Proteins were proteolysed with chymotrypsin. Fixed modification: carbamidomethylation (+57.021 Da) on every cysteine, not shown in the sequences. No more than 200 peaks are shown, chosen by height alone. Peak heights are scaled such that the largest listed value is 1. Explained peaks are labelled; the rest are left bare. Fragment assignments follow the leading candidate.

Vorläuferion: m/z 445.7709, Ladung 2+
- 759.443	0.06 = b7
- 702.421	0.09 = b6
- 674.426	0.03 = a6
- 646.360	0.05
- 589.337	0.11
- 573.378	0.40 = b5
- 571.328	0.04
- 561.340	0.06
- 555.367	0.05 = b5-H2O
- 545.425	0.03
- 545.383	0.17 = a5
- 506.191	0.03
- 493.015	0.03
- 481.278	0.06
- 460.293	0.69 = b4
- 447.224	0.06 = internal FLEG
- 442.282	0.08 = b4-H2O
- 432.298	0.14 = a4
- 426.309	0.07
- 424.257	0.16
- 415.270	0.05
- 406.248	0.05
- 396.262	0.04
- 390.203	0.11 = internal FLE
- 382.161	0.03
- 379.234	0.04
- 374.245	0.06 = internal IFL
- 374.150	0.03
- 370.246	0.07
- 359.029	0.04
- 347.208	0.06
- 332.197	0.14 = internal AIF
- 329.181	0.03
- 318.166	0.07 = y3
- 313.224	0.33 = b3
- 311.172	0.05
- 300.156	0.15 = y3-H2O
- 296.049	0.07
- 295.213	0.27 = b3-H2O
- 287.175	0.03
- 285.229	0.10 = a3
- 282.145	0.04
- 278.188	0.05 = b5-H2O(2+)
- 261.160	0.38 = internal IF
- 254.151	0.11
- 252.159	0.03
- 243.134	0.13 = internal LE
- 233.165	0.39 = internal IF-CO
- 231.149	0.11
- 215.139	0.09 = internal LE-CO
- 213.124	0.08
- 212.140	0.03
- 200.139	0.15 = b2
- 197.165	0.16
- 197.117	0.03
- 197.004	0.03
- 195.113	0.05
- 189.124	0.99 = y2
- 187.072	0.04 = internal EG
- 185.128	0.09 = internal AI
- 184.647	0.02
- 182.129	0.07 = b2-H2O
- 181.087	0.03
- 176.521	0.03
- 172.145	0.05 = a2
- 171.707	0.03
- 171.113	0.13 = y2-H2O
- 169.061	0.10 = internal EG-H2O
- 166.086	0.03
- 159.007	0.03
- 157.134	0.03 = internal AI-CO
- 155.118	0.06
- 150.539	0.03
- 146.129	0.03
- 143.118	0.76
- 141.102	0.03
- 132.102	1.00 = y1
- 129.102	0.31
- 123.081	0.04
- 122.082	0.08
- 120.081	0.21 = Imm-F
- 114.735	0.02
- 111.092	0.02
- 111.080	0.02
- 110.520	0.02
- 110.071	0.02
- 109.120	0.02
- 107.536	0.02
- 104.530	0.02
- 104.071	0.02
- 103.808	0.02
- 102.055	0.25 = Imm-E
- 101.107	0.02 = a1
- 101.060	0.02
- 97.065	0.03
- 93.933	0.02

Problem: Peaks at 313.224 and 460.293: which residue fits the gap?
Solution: Observed 147.069, residue mass 147.068, matched to phenylalanine (F).

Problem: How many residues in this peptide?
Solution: It has 8 residues.

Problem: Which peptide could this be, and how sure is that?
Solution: KAIFLEGL
Match probability: 0.99

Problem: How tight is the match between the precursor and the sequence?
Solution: Calculated m/z 445.7709 implies an error of -0.1 ppm.